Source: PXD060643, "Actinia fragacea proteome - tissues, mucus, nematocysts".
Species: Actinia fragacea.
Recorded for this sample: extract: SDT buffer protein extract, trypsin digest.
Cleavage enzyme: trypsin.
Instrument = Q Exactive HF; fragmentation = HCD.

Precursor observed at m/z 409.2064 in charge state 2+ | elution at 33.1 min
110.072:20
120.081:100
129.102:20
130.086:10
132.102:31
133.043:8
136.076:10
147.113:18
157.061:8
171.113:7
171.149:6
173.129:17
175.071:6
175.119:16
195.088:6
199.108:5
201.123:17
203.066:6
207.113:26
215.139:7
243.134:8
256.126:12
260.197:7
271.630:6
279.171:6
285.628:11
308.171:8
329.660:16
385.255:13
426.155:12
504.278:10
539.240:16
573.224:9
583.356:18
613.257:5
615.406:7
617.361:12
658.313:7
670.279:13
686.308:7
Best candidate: IGHC[Carbamidomethyl]AFL (confidence 90%)
Mods: carbamidomethylation on C4; Elemental formula: C37H56N10O9S; Share of listed intensity explained: 41%; Backbone bonds with an ion: 4 of 6; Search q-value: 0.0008; Protein match: Uncharacterized protein LOC116298229 (LOC116298229, A0A6P8I3P0); Location: 383-389; Precursor neutral mass: 816.398 Da; Termini: one end was not made by the enzyme
Fragment assignments: 110.072 immonium H; 120.081 immonium F; 132.102 y1; 133.043 immonium C(cam); 171.113 b2; 279.171 y2; 308.171 b3; 426.155 internal GHC[Carbamidomethyl]A; 539.240 b5; 658.313 a6; 686.308 b6